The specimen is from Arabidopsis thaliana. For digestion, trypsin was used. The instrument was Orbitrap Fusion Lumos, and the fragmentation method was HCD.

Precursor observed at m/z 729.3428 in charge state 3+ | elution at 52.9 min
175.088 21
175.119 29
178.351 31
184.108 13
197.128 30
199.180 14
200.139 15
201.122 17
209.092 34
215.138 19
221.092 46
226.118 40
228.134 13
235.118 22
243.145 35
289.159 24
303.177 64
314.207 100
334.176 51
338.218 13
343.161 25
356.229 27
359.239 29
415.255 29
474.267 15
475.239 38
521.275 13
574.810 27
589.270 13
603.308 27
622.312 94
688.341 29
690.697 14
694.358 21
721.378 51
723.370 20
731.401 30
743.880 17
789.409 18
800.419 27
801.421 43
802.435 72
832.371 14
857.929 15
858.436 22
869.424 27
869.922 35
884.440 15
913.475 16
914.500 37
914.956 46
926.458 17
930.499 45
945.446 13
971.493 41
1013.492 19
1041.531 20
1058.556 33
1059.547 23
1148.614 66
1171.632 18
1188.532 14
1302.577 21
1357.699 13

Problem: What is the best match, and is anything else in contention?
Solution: AMEVTHYLGGENYVFWGGR (prob. 99%)

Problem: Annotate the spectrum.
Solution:
ion	m/z
y5	622.31
y6	721.38
y4	475.24
y1	175.12
y3	289.16
a2	175.09
b12	1302.58
y7	884.44
b11	1188.53
b7	832.37
b8	945.45
Probably co-isolated: YGLLC[Carbamidomethyl]GSDGLPHLIVNGDQR, charge 3, m/z 728.70; its peaks: b2 221.09, y2 303.18, b3 334.18, y5 589.27, y7 801.42, y8 914.50, y10 1148.61